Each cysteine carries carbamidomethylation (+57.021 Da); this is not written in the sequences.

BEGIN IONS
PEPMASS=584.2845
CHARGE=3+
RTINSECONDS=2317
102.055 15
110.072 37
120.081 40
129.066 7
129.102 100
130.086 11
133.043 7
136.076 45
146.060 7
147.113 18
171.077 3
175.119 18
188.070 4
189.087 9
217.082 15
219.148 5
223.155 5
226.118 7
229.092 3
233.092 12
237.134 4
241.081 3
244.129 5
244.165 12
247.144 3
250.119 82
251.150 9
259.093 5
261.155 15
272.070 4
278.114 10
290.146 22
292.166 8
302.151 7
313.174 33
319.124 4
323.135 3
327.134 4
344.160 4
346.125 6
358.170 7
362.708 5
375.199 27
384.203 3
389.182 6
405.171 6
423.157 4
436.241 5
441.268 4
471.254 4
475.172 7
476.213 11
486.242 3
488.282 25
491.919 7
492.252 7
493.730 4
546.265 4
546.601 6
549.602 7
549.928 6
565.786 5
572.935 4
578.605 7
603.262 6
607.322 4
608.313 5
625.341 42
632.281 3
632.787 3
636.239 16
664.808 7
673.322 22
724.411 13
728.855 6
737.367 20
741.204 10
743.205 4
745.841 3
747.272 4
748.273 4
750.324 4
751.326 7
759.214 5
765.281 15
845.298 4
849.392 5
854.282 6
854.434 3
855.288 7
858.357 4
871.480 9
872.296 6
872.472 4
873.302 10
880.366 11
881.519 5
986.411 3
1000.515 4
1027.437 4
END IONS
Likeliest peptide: NYKSEEEFVHINNK
Conf.: very strong
Mods: none | Molecular formula: C77H115N21O26 | Calculated mass: 1749.8322 Da | Precursor mass error: -0.3 ppm | Explained intensity: 71% | Backbone bonds with an ion: 10 of 13 | Measured neutral mass: 1749.832 Da | Order not shown by the fragments: N1-Y2, S4-E6
Marked peaks: 102.055 imm(E); 110.072 imm(H); 120.081 imm(F); 129.102 y1-H2O; 130.086 y1-NH3; 136.076 imm(Y); 147.113 y1; 189.087 internal-SE-CO; 217.082 internal-SE; 219.148 internal-FV-CO; 223.155 internal-HI-CO; 229.092 internal-NN; 237.134 internal-VH; 241.081 internal-EE-H2O; 244.129 y2-NH3; 247.144 internal-FV; 250.119 a2; 251.150 internal-HI; 259.093 internal-EE; 261.155 y2; 278.114 b2; 292.166 internal-YK; 313.174 y5 2+; 346.125 internal-SEE; 358.170 y3-NH3; 362.708 y6 2+; 375.199 y3; 384.203 internal-FVH; 389.182 b3-NH3; 436.241 y7 2+; 471.254 y4-NH3; 476.213 b4-NH3; 488.282 y4; 491.919 y12 3+; 492.252 y8-NH3 2+; 578.605 parent-NH3 3+; 608.313 y5-NH3; 625.341 y5; 632.281 b10 2+; 632.787 b10 2+ M+1; 664.808 y11-NH3 2+; 673.322 y11 2+; 724.411 y6; 728.855 y12-NH3 2+; 737.367 y12 2+; 745.841 b12 2+; 751.326 b6; 871.480 y7; 880.366 b7; 1000.515 y8; 1027.437 b8
Probably mixed in: ECCHGDLLECADDR (3+), giving 175.119 y1; 290.146 y2; 405.171 y3; 636.239 y5; 759.214 b6; 765.281 y6; 872.296 b7

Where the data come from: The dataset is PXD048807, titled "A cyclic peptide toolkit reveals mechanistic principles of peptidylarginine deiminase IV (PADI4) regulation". Species of origin: Mus musculus. Sample details: strain: E14 mouse embryonic stem cells; material: cell lysate; genotype: stable expression of human PADI4; extract: cyclic peptide pull-down. Peptides were generated by digestion with trypsin. Spectra from Q Exactive, fragmentation method HCD.